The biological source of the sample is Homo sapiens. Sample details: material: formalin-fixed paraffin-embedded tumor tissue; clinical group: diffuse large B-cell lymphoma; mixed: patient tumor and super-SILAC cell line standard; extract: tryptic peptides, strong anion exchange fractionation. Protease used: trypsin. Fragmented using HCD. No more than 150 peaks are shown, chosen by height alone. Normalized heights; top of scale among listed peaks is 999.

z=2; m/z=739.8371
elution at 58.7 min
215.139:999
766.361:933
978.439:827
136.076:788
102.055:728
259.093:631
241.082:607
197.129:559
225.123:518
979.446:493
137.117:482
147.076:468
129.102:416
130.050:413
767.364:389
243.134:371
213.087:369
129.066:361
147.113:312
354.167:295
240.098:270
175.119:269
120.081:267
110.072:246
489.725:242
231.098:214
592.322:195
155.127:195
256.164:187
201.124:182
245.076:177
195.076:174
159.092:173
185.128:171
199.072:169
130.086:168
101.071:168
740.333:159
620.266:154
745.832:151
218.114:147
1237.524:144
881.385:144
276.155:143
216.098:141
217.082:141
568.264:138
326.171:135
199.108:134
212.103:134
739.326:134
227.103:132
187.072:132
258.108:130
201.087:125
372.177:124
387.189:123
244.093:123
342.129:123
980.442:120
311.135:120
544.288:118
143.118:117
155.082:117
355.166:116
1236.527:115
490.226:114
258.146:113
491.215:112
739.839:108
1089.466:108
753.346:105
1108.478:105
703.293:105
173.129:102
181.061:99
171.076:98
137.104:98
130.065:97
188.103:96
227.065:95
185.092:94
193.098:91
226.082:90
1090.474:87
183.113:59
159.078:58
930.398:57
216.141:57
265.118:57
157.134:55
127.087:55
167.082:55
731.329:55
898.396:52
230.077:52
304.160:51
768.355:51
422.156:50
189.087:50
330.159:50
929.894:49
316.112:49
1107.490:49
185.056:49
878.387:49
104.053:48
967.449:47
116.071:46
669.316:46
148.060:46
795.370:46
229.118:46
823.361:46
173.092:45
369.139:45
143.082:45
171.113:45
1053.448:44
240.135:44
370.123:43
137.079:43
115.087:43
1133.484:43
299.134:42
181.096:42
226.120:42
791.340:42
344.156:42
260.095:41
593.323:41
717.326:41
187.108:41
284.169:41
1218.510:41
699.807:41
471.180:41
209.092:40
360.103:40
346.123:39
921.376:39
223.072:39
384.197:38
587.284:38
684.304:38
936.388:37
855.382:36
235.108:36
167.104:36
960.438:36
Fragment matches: y1 +K at 147.113, y2 +E at 276.155, y4 +YE at 568.264, y5 +T at 669.316, y6 +P at 766.361, y7 +D at 881.385, y8 +P at 978.439, y8^2 at 489.725, y9 +E at 1107.490, y10 +Q[Deamidated] at 1236.527, b2 +EI at 243.134, b3 +Q[Deamidated] at 372.177, y1-H2O at 129.102, y1-NH3 at 130.086, y2-H2O at 258.146, y3-H2O at 387.189, y8-H2O at 960.438, y9-H2O at 1089.466, y10-H2O at 1218.510, b2-H2O at 225.123, b3-H2O at 354.167, a1 at 102.055, a2 at 215.139, internal EPD at 342.129, internal YEE at 422.156, internal PTYE at 491.215, internal PDPTYE at 703.293, immonium Y at 136.076, immonium Y+i at 137.079, a2+i at 216.141, y8^2+i at 490.226, y6+i at 767.364, y8+i at 979.446, y8+2i at 980.442, y9-H2O+i at 1090.474, y10+i at 1237.524
Candidate: EIQ[Deamidated]EPDPTYEEK, 0.90
Molecular formula: C64H95N13O27 | Monoisotopic mass: 1477.6460 Da | Mass error: +9.2 ppm | Share of listed intensity explained: 42% | Backbone bonds with an ion: 9 of 11 | Protein: SWI/SNF-related matrix-associated actin-dependent regulator of chromatin subfamily A member 5 (SMARCA5, O60264) | Taxon: Homo sapiens | Stretches of unproven order: E1-I2, Y9-E10